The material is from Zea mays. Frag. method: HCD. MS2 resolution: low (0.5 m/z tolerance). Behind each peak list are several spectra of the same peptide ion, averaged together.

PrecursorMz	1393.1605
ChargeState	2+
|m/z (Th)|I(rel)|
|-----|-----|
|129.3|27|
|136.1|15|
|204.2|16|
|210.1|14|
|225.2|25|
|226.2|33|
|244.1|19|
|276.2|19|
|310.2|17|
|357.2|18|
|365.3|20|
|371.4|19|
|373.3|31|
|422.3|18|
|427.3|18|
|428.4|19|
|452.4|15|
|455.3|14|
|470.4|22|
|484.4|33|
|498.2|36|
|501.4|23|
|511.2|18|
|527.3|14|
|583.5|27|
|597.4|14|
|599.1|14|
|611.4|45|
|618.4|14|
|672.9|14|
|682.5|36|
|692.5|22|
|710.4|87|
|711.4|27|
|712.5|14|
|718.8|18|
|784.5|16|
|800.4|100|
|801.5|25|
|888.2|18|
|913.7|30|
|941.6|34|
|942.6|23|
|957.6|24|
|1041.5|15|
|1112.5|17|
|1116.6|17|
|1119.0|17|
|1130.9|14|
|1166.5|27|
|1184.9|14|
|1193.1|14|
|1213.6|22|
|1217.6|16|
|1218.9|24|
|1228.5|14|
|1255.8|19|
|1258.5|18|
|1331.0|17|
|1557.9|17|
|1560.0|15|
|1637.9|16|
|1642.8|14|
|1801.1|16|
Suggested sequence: HSSGEIVPMFNGSTLEWLPSDQPKE
Probability: 0.90
PTMs: none
Molecular formula: C123H185N31O41S
Residues whose order the peaks leave open: H1-S2, S3-E5, P8-L15, E16-L18, P19-D21, K24-E25
Fragment matches: b(2) = 225.2 | y(2) = 276.2 | y(3) = 373.3 | y(4)-NH3 = 484.4 | b(5) = 498.2 | y(4) = 501.4 | b(6) = 611.4 | b(7)-H2O = 692.5 | b(7) = 710.4 | b(7) isotope = 711.4 | y(7) = 800.4 | y(7) isotope = 801.5 | b(23)^2 = 1255.8 | b(15) = 1557.9